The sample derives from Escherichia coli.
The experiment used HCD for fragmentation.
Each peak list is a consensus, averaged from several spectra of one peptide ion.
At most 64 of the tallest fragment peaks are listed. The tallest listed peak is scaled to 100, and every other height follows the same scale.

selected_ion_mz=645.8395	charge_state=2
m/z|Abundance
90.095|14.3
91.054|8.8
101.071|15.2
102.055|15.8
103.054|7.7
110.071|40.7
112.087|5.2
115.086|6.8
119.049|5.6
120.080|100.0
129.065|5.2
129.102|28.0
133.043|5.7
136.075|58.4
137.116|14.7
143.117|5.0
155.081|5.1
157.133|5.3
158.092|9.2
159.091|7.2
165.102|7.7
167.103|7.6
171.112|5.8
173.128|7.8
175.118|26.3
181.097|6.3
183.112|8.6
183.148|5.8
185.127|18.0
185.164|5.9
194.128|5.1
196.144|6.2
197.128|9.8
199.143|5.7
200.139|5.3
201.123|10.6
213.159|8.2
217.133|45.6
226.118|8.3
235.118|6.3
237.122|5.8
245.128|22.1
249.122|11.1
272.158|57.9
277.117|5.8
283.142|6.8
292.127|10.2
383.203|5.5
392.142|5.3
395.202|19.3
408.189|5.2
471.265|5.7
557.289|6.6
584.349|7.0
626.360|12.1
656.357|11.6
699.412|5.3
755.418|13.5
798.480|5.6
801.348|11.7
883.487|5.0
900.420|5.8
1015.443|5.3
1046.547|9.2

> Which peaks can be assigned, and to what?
[(185.127, "y1"), (272.158, "y2"), (557.289, "y5"), (656.357, "y6"), (755.418, "y7"), (883.487, "y8"), (1046.547, "y9"), (245.128, "b2"), (408.189, "b3"), (217.133, "a2"), (143.117, "int. VA-CO"), (171.112, "int. VA"), (199.143, "int. VV"), (292.127, "int. YQ"), (101.071, "Q immonium"), (120.080, "F immonium"), (136.075, "Y immonium")]

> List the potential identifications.
PFYQVVVADSR[Label:13C(6)15N(4)] (confidence 99%)

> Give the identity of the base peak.
That's F immonium at m/z 120.080, in other words the immonium ion of phenylalanine.